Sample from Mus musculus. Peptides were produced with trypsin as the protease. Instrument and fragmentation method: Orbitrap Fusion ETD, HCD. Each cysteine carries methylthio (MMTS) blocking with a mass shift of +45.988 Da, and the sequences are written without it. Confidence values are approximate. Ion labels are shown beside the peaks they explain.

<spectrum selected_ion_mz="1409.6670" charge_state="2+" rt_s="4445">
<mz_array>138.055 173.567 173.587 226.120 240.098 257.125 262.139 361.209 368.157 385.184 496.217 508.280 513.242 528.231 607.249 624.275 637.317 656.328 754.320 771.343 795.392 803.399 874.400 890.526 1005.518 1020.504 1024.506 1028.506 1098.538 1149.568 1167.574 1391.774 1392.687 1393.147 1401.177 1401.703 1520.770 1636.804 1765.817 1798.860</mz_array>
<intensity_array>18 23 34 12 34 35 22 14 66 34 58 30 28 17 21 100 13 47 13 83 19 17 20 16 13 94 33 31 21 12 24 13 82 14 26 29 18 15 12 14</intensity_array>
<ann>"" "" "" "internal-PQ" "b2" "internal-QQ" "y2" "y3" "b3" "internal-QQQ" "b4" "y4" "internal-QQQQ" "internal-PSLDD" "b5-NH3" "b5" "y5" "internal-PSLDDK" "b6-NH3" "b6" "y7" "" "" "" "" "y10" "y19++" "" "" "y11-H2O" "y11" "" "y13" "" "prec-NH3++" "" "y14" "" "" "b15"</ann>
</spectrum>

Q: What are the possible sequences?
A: [Gln->pyro-Glu]-QQQQQFPSLDDKPQFPGASAEFVDK (0.99)

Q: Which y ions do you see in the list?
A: y2, y3, y4, y5, y7, y10, y11, y13, y14 and y19.

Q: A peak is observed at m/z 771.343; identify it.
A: The signal at m/z 771.343 corresponds to b6, namely the first 6 residues (QQQQQF), charge 1+.

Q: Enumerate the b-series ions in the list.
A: b2, b3, b4, b5, b6 and b15.

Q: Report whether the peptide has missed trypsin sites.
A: Count: 0.